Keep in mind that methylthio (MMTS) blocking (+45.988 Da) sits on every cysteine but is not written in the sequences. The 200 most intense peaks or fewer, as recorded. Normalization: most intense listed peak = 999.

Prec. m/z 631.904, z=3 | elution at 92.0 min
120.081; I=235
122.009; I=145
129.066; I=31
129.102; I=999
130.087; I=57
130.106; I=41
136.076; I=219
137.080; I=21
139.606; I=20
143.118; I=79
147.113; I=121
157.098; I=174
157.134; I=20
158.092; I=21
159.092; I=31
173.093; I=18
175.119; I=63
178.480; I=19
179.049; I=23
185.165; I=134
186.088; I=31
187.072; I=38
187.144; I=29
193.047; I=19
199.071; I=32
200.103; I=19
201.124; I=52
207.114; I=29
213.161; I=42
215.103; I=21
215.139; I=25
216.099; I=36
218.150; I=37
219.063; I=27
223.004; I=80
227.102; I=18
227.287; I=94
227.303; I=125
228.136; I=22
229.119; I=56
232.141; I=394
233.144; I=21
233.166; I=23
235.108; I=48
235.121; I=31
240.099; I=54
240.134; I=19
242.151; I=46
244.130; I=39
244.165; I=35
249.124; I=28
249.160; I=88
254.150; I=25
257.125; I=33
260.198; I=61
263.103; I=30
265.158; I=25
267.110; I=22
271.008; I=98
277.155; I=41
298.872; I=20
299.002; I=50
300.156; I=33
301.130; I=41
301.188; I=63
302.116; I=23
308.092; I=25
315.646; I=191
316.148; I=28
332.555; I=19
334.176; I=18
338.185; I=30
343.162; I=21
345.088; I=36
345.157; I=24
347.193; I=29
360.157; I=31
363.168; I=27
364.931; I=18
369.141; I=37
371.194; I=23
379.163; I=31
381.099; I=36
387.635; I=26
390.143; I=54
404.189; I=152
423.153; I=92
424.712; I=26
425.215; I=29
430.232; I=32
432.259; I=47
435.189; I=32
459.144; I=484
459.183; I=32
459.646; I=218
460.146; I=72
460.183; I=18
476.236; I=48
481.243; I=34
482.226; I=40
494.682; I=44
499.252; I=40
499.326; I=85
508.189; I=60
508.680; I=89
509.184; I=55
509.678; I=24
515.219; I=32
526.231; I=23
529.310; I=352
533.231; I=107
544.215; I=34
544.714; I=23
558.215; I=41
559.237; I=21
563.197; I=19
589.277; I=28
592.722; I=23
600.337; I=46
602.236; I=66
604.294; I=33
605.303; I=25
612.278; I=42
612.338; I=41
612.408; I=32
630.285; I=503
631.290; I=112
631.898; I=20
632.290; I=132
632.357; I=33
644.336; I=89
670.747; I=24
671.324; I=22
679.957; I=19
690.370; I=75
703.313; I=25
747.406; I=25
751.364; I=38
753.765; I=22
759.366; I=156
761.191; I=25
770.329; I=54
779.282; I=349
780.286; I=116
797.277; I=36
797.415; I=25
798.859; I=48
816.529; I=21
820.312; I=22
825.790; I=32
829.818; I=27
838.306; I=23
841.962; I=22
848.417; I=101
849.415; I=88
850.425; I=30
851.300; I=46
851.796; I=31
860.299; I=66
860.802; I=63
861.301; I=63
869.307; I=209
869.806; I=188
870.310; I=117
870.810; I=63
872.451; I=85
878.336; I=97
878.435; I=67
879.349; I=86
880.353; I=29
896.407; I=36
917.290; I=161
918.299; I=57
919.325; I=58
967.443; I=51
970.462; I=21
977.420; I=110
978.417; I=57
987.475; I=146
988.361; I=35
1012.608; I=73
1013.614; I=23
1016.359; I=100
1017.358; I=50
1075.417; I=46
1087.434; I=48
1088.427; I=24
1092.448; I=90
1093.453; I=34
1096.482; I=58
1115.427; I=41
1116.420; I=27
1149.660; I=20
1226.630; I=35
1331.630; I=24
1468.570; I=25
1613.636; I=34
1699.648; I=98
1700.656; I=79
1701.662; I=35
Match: GVSGSCNIDVVCPEGDGR + a potassium ion in place of a proton (+37.956 Da) (site open), good, 90%
Species: Achromobacter lyticus
Observed mass: 1892.690 Da
Peak labels: a2+ (129.102), a2+ 13C (130.106), b2+ (157.098), y1-NH3+ (158.092), y1+ (175.119), internal EG (187.072), internal PE (227.102), internal NI (228.136), y2+ (232.141), y2+ 13C (233.144), b3+ (244.130), y6++ (315.646), y6++ 13C (316.148), y7++ (390.143), y4+ (404.189), y5-H2O+ (515.219), y5+ (533.231), y6-H2O+ (612.278), y6+ (630.285), y6+ 13C (631.290), y13++ (753.765), y7+ (779.282), y7+ 13C (780.286), y14++ (797.277), y15++ (825.790), y16-H2O++ (860.299), y16-H2O++ 13C (860.802), y16-H2O++ 13C2 (861.301), y16++ (869.307), y16++ 13C (869.806), y16++ 13C2 (870.310), y16++ 13C3 (870.810), b9+ (917.290), b9+ 13C (918.299), y9+ (977.420), y9+ 13C (978.417), a10+ (988.361), b10+ (1016.359), b10+ 13C (1017.358), a11+ (1087.434), b11+ (1115.427)

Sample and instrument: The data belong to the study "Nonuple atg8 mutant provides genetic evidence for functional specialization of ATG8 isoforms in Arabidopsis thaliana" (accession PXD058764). Source organism: Arabidopsis thaliana. The sample: strain: Col-0; material: seedlings, 7-day-old; extract: streptavidin pull-down of biotinylated proteins, on-bead trypsin digest. The digest was prepared with trypsin. The mass spectrometer used was Orbitrap Exploris 480, with HCD as the fragmentation method.